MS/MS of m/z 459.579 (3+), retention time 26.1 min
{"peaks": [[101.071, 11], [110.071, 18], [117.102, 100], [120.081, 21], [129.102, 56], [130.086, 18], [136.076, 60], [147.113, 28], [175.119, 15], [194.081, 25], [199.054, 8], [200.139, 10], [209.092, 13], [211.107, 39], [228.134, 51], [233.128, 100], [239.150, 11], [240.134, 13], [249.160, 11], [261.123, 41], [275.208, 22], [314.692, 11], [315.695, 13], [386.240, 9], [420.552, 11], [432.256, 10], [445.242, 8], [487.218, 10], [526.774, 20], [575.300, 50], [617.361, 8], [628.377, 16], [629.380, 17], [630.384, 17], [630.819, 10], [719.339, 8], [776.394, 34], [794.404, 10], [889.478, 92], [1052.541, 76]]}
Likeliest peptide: VQPYLD(-h2o)EFQKK
Confidence: medium, 65%
Other contenders: VQPYLDE(-h2o)FQKK (very low, 20%); none of these (very low, 15%)
Too few site-determining ions to place the modification firmly.
Peak labels, taking the likeliest candidate: 101.071: Imm-Q, 120.081: Imm-F, 129.102: y1-18, 130.086: y1-17, 136.076: Imm-Y, 147.113: y1, 200.139: a2, 211.107: b2-17, 228.134: b2, 233.128: internal-PY-28, 261.123: internal-PY, 275.208: y2, 386.240: y3-17, 445.242: y7^2, 487.218: internal-LD(-h2o)EF, 526.774: y8^2, 575.300: y9^2, 630.819: y10-17^2, 776.394: y6, 889.478: y7, 1052.541: y8

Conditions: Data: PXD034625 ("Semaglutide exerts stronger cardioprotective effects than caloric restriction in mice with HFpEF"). Organism of origin: Mus musculus. Proteins from plasma digested with trypsin, peptides fractionated offline (Dionex Ultimate 3000), separated by Easy-nLC 1200 and measured on Orbitrap Exploris 480 or Q Exactive HF; DDA library runs, DIA for samples. Sample details: material: blood plasma. The peptides come from proteins digested with trypsin. Which fragmentation method? HCD.